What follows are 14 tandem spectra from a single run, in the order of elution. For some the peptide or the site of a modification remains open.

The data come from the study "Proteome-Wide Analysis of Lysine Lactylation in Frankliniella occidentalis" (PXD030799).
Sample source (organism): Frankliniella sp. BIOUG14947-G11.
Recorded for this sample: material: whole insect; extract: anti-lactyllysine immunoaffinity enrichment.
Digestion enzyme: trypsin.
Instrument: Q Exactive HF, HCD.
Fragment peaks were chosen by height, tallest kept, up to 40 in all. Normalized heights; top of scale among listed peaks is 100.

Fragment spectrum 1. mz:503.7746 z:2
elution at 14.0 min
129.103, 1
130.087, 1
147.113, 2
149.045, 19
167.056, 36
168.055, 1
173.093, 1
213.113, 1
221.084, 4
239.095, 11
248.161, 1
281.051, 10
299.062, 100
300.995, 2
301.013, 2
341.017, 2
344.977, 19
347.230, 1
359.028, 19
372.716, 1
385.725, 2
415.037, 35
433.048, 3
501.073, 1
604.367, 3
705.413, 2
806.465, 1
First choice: EATTGK(lac)VTK (40%)
Annotated peaks: 604.367 = y5, 705.413 = y6, 147.113 = y1, 129.103 = y1-H2O, 806.465 = y7, 173.093 = a2, 130.087 = y1-NH3, 248.161 = y2, 347.230 = y3

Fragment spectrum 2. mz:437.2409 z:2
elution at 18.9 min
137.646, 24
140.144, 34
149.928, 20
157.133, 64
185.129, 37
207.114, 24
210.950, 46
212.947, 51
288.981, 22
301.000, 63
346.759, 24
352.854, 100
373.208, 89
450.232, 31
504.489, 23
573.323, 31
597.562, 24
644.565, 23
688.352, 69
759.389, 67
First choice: LADVTPEK at M+1 (99%)
PTMs: none | Calculated monoisotopic mass: 871.4651 Da | Explained intensity: 41% | Backbone bonds with an ion: 4 of 7
Annotated peaks: 373.208 = y3, 688.352 = y6, 759.389 = y7, 157.133 = a2, 185.129 = b2, 573.323 = y5

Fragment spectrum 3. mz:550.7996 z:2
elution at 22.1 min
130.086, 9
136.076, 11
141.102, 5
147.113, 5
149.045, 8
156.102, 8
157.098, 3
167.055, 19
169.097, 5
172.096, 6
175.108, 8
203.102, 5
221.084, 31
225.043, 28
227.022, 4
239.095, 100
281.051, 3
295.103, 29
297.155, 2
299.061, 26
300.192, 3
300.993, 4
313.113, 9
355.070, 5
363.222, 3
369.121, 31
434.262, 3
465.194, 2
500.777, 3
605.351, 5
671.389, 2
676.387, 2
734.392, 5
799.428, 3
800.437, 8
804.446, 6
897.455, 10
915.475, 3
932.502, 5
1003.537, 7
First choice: PAQQEISSIK (90%)
PTMs: none | Calculated monoisotopic mass: 1099.5873 Da | Explained intensity: 12% | Backbone bonds with an ion: 6 of 9 | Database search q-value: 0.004
Annotated peaks: 130.086 = y1-NH3, 1003.537 = y9, 804.446 = y7, 141.102 = a2, 932.502 = y8, 169.097 = b2, 147.113 = y1, 434.262 = y4, 915.475 = y8-NH3, 676.387 = y6, 297.155 = b3

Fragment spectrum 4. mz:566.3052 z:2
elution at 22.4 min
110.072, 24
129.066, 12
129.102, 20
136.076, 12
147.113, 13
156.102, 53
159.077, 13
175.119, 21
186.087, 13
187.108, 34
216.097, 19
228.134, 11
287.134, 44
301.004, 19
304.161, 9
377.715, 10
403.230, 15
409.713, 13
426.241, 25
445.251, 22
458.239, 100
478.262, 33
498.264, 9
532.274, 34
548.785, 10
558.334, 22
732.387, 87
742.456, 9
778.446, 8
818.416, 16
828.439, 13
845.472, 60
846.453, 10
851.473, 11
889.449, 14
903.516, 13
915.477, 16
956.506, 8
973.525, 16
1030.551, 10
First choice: TGQIK(lac)EVER (90%)
PTMs: lactylation on K5 | Calculated monoisotopic mass: 1130.5932 Da | Explained intensity: 42% | Backbone bonds with an ion: 8 of 8 | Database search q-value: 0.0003
Annotated peaks: 732.387 = y5, 845.472 = y6, 287.134 = b3, 532.274 = y4, 478.262 = y7-H2O²⁺, 175.119 = y1, 973.525 = y7, 403.230 = y3, 828.439 = b7, 186.087 = int GQ, 159.077 = b2, 1030.551 = y8, 304.161 = y2, 956.506 = y7-NH3

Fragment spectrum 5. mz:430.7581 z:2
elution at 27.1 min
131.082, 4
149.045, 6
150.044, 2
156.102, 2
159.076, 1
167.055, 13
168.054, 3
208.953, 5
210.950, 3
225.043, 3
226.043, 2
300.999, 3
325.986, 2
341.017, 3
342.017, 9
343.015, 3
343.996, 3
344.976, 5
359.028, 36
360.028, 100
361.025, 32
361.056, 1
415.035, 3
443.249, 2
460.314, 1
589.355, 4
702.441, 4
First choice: SAIEK(lac)LK (30%); SAIEKLK(lac) (10%)
The site of the modification is ambiguous.
Annotated peaks (top candidate): 131.082 = a2, 589.355 = y4, 702.441 = y5, 159.076 = b2, 460.314 = y3

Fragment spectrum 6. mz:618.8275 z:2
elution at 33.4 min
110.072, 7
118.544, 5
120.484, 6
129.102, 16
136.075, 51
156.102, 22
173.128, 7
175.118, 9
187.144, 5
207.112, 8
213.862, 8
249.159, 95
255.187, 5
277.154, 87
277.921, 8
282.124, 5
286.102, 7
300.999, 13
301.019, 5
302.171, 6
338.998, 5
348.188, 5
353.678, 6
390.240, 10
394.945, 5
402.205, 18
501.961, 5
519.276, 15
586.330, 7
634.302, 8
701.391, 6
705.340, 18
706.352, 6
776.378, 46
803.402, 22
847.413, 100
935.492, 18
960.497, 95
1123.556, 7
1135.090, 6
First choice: IYIAAADK(lac)GDK (85%)
PTMs: lactylation on K8 | Calculated monoisotopic mass: 1235.6398 Da | Explained intensity: 71% | Backbone bonds with an ion: 7 of 10 | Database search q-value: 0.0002
Annotated peaks: 847.413 = y8, 249.159 = a2, 960.497 = y9, 277.154 = b2, 136.075 = imm Y, 776.378 = y7, 705.340 = y6, 129.102 = y1-H2O, 519.276 = y4, 390.240 = b3, 634.302 = y5, 1123.556 = y10, 348.188 = int YIA

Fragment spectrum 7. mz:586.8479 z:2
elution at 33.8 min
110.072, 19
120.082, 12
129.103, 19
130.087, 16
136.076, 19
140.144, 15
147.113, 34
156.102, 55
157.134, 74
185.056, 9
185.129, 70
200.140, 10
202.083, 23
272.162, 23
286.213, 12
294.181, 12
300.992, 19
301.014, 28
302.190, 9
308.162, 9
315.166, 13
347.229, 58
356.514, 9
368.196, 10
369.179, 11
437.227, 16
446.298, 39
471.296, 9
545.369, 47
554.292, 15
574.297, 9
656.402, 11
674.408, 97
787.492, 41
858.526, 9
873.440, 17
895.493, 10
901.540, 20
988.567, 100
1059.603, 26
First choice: LASNIEVVK(lac)K (90%)
PTMs: lactylation on K9 | Calculated monoisotopic mass: 1171.6812 Da | Explained intensity: 69% | Backbone bonds with an ion: 9 of 9 | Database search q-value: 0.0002
Annotated peaks: 988.567 = y8, 674.408 = y5, 157.134 = a2, 185.129 = b2, 347.229 = y2, 545.369 = y4, 787.492 = y6, 446.298 = y3, 147.113 = y1, 1059.603 = y9, 202.083 = int SN, 272.162 = b3, 901.540 = y7, 129.103 = y1-H2O, 130.087 = y1-NH3, 315.166 = int SNI, 656.402 = y5-H2O, 369.179 = b4-NH3, 368.196 = b4-H2O

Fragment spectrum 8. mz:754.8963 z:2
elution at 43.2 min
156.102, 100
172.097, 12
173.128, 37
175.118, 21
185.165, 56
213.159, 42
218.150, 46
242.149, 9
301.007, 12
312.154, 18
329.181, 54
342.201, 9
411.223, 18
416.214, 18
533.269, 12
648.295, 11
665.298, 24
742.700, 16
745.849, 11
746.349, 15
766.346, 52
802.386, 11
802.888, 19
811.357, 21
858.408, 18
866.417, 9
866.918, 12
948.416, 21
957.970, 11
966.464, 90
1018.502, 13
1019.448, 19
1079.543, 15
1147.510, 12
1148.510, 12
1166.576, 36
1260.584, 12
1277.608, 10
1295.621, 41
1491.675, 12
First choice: LVESIK(lac)TNFNDR at M+1 (90%)
PTMs: lactylation on K6 | Calculated monoisotopic mass: 1506.7678 Da | Explained intensity: 44% | Backbone bonds with an ion: 7 of 11
Annotated peaks: 966.464 = y7, 185.165 = a2, 766.346 = y6, 213.159 = b2, 1295.621 = y10, 1166.576 = y9, 665.298 = y5, 175.118 = y1, 416.214 = int K(lac)TN, 411.223 = b4-H2O, 1079.543 = y8, 1277.608 = y10-H2O, 342.201 = b3

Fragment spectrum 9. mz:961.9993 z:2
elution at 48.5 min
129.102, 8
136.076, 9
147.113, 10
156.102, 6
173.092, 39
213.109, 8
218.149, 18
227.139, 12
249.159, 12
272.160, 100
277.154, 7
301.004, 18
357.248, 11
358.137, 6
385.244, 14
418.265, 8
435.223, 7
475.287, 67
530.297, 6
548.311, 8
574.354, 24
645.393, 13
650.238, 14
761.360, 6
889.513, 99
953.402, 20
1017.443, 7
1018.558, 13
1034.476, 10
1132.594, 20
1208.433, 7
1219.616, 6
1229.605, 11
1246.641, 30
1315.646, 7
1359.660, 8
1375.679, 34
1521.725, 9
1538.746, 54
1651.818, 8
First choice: TAVIYENNEPFAVGK(lac)AK (90%)
PTMs: lactylation on K15 | Calculated monoisotopic mass: 1921.9785 Da | Explained intensity: 85% | Backbone bonds with an ion: 14 of 16 | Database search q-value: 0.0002
Annotated peaks: 272.160 = b3, 889.513 = y8, 475.287 = y4, 1538.746 = y13, 173.092 = b2, 1375.679 = y12, 1246.641 = y11, 574.354 = y5, 1132.594 = y10, 218.149 = y2, 385.244 = b4, 1018.558 = y9, 645.393 = y6, 249.159 = int IY-CO, 357.248 = a4, 1229.605 = y11-NH3, 1034.476 = b9, 147.113 = y1, 136.076 = imm Y, 1521.725 = y13-NH3, 418.265 = y3, 548.311 = b5, 1651.818 = y14, 129.102 = y1-H2O, 1017.443 = b9-NH3, 277.154 = int IY, 358.137 = int ENN, 761.360 = y13-NH3²⁺, 530.297 = b5-H2O

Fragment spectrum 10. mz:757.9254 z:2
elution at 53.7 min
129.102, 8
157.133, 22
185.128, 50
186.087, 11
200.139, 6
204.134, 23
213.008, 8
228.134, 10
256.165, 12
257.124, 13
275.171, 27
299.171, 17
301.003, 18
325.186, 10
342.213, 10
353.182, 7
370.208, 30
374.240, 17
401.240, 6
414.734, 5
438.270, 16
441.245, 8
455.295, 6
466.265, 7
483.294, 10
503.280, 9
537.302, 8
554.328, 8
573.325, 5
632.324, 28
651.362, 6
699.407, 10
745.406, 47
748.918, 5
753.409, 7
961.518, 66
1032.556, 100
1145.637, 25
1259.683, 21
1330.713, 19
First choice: ANIAIAK(hib)TKEDVR (15%); ANIAIAKTK(hib)EDVR (15%)
The site of the modification is ambiguous.
Annotated peaks (top candidate): 1032.556 = y8, 961.518 = y7, 185.128 = int IA, 370.208 = b4, 1145.637 = y9, 157.133 = int IA-CO, 299.171 = b3, 256.165 = int AIA, 186.087 = b2, 483.294 = b5, 228.134 = int NI, 342.213 = a4, 537.302 = b6-NH3, 554.328 = b6, 466.265 = b5-NH3, 353.182 = b4-NH3, 455.295 = a5, 200.139 = int NI-CO, 573.325 = y9²⁺, 748.918 = precursor-H2O²⁺

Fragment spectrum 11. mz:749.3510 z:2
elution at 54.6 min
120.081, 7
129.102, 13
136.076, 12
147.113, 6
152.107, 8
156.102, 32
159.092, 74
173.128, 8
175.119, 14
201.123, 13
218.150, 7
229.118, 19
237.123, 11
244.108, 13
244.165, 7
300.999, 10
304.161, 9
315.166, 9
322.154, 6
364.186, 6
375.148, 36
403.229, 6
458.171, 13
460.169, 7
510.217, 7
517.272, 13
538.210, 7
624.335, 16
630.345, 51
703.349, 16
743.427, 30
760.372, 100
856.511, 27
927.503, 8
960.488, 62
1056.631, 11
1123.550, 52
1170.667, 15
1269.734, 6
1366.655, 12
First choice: MGWYK(lac)GWNVER (90%)
PTMs: lactylation on K5 | Calculated monoisotopic mass: 1496.6871 Da | Explained intensity: 60% | Backbone bonds with an ion: 9 of 10 | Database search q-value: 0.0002
Annotated peaks: 760.372 = y6, 159.092 = imm W, 960.488 = y7, 1123.550 = y8, 375.148 = b3, 229.118 = int VE, 703.349 = y5, 175.119 = y1, 517.272 = y4, 244.108 = int GW, 201.123 = int VE-CO, 136.076 = imm Y, 1366.655 = y10, 304.161 = y2, 538.210 = b4, 510.217 = a4, 403.229 = y3, 364.186 = int YK(lac)

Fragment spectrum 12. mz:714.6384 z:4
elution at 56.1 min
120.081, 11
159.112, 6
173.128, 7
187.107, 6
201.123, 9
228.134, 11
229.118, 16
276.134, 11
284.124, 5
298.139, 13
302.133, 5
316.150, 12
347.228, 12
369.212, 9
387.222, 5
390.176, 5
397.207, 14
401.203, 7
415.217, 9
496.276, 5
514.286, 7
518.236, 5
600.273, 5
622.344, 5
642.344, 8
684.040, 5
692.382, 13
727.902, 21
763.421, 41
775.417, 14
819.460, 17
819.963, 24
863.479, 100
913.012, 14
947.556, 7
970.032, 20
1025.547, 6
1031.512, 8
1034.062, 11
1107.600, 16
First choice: LDSVVQFQNVSLAAGEHLKPEFVK(lac)K (85%)
PTMs: lactylation on K24 | Calculated monoisotopic mass: 2854.5229 Da | Explained intensity: 92% | Backbone bonds with an ion: 16 of 24 | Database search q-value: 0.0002
Annotated peaks: 863.479 = y15²⁺, 763.421 = y13²⁺, 819.963 = y14²⁺, 727.902 = y12²⁺, 970.032 = y17²⁺, 819.460 = y6, 1107.600 = y19²⁺, 229.118 = b2, 913.012 = y16²⁺, 397.207 = b4-H2O, 298.139 = b3-H2O, 692.382 = y11²⁺, 316.150 = b3, 347.228 = y2, 1034.062 = y18²⁺, 120.081 = imm F, 276.134 = int QF, 228.134 = int VQ, 415.217 = b4, 201.123 = a2, 1031.512 = b9, 642.344 = b6, 514.286 = b5, 401.203 = int DSVV, 947.556 = y7, 159.112 = int SV-CO, 1025.547 = y18-NH3²⁺, 187.107 = int SV, 387.222 = a4, 390.176 = int FQN, 302.133 = int DSV, 496.276 = b5-H2O, 518.236 = int QFQN, 284.124 = int DSV-H2O

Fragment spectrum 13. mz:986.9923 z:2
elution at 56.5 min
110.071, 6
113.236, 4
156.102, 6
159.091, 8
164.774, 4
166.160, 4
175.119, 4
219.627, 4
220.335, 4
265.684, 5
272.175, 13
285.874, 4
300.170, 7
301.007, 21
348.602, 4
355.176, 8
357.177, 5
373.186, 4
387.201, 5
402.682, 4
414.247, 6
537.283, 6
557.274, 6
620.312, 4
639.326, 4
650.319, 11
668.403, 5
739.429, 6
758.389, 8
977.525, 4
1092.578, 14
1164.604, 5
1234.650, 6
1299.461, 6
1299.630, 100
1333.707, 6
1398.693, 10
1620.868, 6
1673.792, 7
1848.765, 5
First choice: WLSTSVPEK(lac)DWASPAAR (35%)
Annotated peaks: 1299.630 = y11, 272.175 = a2, 650.319 = y11²⁺, 1398.693 = y12, 159.091 = imm W, 758.389 = y7, 300.170 = b2, 1673.792 = y15, 414.247 = y4, 557.274 = b5-H2O, 387.201 = b3, 175.119 = y1

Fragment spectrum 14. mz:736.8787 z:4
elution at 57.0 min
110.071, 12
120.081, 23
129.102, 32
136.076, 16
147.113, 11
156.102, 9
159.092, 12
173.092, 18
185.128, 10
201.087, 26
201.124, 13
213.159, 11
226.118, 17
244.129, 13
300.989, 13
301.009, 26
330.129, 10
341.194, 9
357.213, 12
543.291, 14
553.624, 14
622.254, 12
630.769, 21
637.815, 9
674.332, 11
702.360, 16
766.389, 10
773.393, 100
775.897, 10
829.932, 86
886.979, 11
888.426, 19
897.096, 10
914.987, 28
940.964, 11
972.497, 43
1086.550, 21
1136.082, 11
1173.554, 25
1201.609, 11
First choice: DKIWMVDIDGLLAK(lac)DRPEGHLEGHK (75%)
Annotated peaks: 773.393 = b6, 829.932 = y14²⁺, 972.497 = y17²⁺, 129.102 = y1-H2O, 914.987 = y16²⁺, 1173.554 = b10, 1086.550 = y19²⁺, 888.426 = b7, 226.118 = b2-H2O, 702.360 = y6-H2O, 543.291 = b4, 553.624 = y14³⁺, 244.129 = b2, 110.071 = imm H, 357.213 = b3, 159.092 = imm W, 1201.609 = y21²⁺, 147.113 = y1, 674.332 = b5, 1136.082 = y20²⁺, 185.128 = int LA, 341.194 = y3, 637.815 = y11²⁺